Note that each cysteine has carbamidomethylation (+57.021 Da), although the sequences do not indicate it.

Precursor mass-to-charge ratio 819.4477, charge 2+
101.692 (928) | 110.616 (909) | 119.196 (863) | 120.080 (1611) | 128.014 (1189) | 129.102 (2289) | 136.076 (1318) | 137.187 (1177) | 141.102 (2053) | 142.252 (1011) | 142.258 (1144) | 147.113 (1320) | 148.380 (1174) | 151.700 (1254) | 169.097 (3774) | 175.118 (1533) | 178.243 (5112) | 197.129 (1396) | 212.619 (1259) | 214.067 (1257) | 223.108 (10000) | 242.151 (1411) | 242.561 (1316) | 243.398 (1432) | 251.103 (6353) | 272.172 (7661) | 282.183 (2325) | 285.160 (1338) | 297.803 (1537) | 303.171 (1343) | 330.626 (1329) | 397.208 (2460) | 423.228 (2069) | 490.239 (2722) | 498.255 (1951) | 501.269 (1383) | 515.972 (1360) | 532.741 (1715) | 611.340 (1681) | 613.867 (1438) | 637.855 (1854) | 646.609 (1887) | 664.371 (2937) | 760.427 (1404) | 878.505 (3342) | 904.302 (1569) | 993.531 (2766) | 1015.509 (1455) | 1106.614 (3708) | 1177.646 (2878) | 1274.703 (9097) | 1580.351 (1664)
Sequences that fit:
1. SYIPALDTLLQM[+31.9898]IK (0.90)
Formula: C74H124N16O23S; Precursor mass error: +3.8 ppm; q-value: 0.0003; Measured neutral mass: 1636.881 Da; Order not shown by the fragments: S1-Y2, T8-L9, L10-Q11, M12-I13
Fragment assignments:
y1-H2O	129.102
imm Y	136.076
int. PA-CO	141.102
y1	147.113
int. PA	169.097
a2	223.108
int. LQ	242.151
b2	251.103
int. IPA	282.183
int. PALD	397.208
y3	423.228
int. PALDT	498.255
int. PALDTL	611.340
y11++	637.855
y5	664.371
y6-NH3	760.427
y7	878.505
y8	993.531
y9	1106.614
y10	1177.646
y11	1274.703

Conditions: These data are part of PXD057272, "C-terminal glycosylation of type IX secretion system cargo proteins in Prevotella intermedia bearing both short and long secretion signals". Derived from Prevotella intermedia ATCC 25611 = DSM 20706. Experimental condition: strain: ATCC 25611; medium: brain-heart infusion and tryptic soy broth with hemin, vitamin K and cysteine; time: 24 h growth. Peptides were generated by digestion with trypsin. Instrument = Orbitrap Fusion Lumos.